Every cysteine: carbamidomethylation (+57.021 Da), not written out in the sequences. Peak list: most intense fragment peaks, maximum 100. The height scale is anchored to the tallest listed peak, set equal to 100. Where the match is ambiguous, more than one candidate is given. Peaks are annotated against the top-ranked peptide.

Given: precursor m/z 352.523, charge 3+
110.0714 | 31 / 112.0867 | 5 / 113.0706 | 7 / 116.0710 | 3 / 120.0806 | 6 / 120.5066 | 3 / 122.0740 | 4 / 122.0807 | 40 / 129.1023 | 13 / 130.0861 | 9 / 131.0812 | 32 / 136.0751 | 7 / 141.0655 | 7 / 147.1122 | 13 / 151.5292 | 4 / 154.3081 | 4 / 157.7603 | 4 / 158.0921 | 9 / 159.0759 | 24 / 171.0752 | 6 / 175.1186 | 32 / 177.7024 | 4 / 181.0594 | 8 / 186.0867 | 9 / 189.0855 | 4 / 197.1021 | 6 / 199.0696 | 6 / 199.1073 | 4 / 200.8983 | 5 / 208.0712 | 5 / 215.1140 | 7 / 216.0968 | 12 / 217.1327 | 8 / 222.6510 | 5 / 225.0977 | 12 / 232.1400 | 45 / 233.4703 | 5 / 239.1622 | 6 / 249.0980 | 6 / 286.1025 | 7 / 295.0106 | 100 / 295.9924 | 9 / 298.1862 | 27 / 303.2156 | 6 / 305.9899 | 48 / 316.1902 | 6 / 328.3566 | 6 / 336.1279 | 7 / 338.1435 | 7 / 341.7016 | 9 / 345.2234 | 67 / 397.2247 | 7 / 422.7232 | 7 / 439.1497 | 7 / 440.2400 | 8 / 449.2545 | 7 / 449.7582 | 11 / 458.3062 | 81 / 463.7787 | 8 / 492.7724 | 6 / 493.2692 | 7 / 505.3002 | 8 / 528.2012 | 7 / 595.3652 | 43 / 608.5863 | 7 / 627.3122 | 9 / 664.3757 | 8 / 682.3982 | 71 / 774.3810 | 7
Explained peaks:
| m/z | ion |
|---|---|
| 175.1186 | y1 +R |
| 232.1400 | y2 +G |
| 345.2234 | y3 +L |
| 458.3062 | y4 +L |
| 595.3652 | y5 +H |
| 298.1862 | y5^2 |
| 682.3982 | y6 +S |
| 341.7016 | y6^2 |
| 159.0759 | b2 +AS |
| 158.0921 | y1-NH3 |
| 215.1140 | y2-NH3 |
| 440.2400 | y8-H2O^2 |
| 141.0655 | b2-H2O |
| 131.0812 | a2 |
| 197.1021 | int SH-CO |
| 216.0968 | int SQ |
| 225.0977 | int SH |
| 110.0714 | imm H |
| 112.0867 | imm R-NH3 |
First choice: ASSQSHLLGR [0.99]
Formula: C43H74N16O15
Monoisotopic mass: 1054.5520 Da
Share of listed intensity explained: 51%
Bonds covered: 7 of 9
Protein match: Ubiquitin carboxyl-terminal hydrolase 38 (USP38, Q8NB14)
Residues: 884-893
Order not fixed by the main ion series: A1-S2, S3-Q4

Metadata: Organism of origin: Homo sapiens. Acquired with HCD fragmentation.